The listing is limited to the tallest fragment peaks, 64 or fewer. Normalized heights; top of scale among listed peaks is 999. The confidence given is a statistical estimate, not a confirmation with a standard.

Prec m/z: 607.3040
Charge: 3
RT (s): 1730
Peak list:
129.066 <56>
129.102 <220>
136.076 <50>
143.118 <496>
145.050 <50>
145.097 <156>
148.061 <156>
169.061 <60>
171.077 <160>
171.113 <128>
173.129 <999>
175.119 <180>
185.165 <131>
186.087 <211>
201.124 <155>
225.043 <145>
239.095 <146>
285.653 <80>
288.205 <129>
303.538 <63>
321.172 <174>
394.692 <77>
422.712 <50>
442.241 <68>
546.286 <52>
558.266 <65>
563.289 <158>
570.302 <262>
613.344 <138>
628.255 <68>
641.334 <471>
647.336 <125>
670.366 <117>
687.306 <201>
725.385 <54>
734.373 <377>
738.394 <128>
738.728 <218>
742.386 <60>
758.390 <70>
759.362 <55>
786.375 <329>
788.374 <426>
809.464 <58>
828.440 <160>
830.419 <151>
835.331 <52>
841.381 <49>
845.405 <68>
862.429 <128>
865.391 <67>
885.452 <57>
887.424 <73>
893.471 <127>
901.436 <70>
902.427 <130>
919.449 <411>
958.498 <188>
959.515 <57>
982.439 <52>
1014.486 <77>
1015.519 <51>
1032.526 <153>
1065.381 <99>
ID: RGEVQAM[Oxidation]LGQSTEELR, probability 0.99
PTMs: oxidation on M7
Calculated monoisotopic mass: 1818.8894 Da
Error: +0.4 ppm
Share of listed intensity explained: 37%
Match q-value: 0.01
Source protein: Apolipoprotein E (APOE, P02649)
Taxon: Homo sapiens
Termini: one end was not made by the enzyme
Stretches of unproven order: R1-V4
Assigned peaks: {"y1": 175.119, "b5^2": 285.653, "y2": 288.205, "b6^2": 321.172, "b7^2": 394.692, "y7-18^2": 422.712, "b4": 442.241, "y4": 546.286, "b5": 570.302, "a6": 613.344, "b6": 641.334, "y5": 647.336, "y6": 734.373, "b7": 788.374, "y7-17": 845.405, "y7": 862.429, "y8-18": 901.436, "y8-17": 902.427, "y8": 919.449, "y9-17": 1015.519, "y9": 1032.526}

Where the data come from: The sample under study is from Homo sapiens. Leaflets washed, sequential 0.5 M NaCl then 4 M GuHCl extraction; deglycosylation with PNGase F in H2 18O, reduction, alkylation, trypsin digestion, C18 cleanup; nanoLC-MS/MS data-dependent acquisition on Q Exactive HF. The digesting enzyme was trypsin. Instrument: Q Exactive HF; fragmentation: HCD.